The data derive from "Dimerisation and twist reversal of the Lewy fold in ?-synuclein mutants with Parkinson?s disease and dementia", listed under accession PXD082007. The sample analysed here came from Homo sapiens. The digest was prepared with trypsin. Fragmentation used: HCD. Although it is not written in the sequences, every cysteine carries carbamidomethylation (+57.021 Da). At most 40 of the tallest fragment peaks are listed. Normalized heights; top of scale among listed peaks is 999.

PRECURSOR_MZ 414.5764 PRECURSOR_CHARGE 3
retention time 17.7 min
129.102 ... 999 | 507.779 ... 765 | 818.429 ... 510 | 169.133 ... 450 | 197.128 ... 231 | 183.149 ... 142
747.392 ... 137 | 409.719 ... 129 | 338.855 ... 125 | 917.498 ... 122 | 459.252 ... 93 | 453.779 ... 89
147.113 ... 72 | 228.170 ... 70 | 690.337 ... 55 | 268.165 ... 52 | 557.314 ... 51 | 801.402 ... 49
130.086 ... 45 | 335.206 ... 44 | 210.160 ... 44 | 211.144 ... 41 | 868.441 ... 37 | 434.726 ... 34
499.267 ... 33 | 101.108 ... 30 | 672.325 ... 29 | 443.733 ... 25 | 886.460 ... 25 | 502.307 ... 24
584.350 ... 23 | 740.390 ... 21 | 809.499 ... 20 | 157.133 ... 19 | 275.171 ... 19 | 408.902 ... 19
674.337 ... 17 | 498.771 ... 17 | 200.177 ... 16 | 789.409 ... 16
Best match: KVPVAGCRVQK - 0.99
Modifications: only the fixed ones
Mass error: -0.0 ppm
Share of listed intensity explained: 87%
Bond coverage: 7 of 10
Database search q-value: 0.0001
From protein: Translation initiation factor IF-2, mitochondrial (MTIF2, P46199)
Position in protein: 640-650
Species: Homo sapiens
Observed mass: 1240.707 Da
Residues whose order the peaks leave open: G6-V9
Interpreted peaks: 147.11 [y1], 275.17 [y2], 747.39 [y6], 818.43 [y7], 409.72 [y7 2+], 917.50 [y8], 459.25 [y8 2+], 507.78 [y9 2+], 338.86 [y9 3+], 557.31 [y10 2+], 228.17 [b2], 129.10 [y1-H2O], 130.09 [y1-NH3], 801.40 [y7-NH3], 499.27 [y9-NH3 2+], 210.16 [b2-H2O], 211.14 [b2-NH3], 268.17 [b6-NH3 2+], 101.11 [a1], 200.18 [a2], 408.90 [precursor-NH3 3+], 169.13 [int. VP-CO], 197.13 [int. VP]